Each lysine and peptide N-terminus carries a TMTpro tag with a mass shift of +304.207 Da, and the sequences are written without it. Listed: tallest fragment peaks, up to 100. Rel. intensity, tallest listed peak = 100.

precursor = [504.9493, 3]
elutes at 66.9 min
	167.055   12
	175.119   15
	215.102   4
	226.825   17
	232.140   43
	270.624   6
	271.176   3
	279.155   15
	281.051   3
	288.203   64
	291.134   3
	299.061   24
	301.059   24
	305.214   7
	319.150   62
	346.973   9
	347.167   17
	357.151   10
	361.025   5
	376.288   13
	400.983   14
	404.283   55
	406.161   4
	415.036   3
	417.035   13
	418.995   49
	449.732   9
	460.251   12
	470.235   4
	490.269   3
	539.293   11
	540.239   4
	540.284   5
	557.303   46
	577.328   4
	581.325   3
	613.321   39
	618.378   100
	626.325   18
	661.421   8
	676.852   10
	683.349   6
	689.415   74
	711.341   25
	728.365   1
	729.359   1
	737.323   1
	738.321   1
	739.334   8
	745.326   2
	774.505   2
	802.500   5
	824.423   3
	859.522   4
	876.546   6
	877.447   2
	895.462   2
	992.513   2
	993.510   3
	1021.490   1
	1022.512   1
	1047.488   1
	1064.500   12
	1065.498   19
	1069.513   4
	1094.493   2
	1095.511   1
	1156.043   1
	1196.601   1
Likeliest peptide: VVDALGN[Ammonia-loss]PIDGR
Chance of being right: 90%
PTMs: ammonia loss on N7; Error: -0.5 ppm; Intensity explained: 54%; Cleavages seen: 10 of 11; Protein: ATP synthase subunit alpha (atpA, Q6MGM5); Location: 109-120; Taxon: Bdellovibrio bacteriovorus; Order not fixed by the main ion series: V2-D3
Fragment matches:
175.119,y1
215.102,internal VD
232.140,y2
279.155,y5^2
305.214,intact tag
319.150,y6-NH3^2
347.167,y3
376.288,a1
404.283,b1
460.251,y4
539.293,y5-H2O
557.303,y5
618.378,b3
661.421,a4
689.415,b4
711.341,y7
774.505,a5
802.500,b5
824.423,y8
859.522,b6
877.447,y9-H2O
895.462,y9

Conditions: Enzyme used for proteolysis: trypsin. Instrument | Orbitrap Fusion Lumos.